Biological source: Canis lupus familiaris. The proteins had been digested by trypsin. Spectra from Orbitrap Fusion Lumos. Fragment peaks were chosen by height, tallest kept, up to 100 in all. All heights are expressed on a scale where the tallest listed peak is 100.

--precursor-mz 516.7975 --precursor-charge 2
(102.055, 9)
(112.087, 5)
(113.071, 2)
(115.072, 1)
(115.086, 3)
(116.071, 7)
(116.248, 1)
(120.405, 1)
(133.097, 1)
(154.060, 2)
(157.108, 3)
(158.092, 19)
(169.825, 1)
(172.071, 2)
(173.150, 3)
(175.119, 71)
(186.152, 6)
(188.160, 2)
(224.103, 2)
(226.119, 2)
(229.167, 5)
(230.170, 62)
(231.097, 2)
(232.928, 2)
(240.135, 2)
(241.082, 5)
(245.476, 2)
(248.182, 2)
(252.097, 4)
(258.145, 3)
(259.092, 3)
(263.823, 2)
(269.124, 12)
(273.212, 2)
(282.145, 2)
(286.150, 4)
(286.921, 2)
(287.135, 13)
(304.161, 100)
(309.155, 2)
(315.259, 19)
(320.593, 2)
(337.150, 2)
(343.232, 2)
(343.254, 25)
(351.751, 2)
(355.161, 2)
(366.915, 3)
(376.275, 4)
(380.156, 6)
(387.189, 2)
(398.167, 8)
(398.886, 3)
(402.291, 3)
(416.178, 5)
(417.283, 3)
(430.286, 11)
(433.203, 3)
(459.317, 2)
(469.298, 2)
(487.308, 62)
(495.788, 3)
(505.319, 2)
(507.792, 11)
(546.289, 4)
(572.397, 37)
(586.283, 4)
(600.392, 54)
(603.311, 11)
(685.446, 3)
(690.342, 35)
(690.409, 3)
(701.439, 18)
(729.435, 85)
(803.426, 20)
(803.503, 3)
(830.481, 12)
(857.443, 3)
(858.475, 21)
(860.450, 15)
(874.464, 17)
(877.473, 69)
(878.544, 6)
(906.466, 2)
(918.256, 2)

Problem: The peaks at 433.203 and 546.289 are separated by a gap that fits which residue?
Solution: Peak-to-peak difference 113.086; matches leucine or isoleucine (L/I), residue mass 113.084.

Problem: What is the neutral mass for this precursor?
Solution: A neutral mass of 1031.580 Da follows from (m/z − 1.00728) × 2.

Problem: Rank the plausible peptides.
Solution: [TMT6plex]-LSGIEER
Probability: 99%

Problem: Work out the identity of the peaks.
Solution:
304.161	y2
729.435	b5
175.119	y1
487.308	b3
230.170	whole tag
600.392	b4
572.397	a4
690.342	y6
343.254	b1
858.475	b6
315.259	a1
158.092	y1-NH3
701.439	a5
287.135	y2-NH3
830.481	a6
603.311	y5
430.286	b2
507.792	precursor-H2O++
102.055	immonium E
112.087	immonium R-NH3
241.082	int EE-H2O
416.178	y3-NH3
286.150	y2-H2O
586.283	y5-NH3
546.289	y4
258.145	int SGI
259.092	int EE
402.291	a2
157.108	y1-H2O
433.203	y3
469.298	b3-H2O
387.189	int SGIE
459.317	a3
231.097	int EE-CO
240.135	int SGI-H2O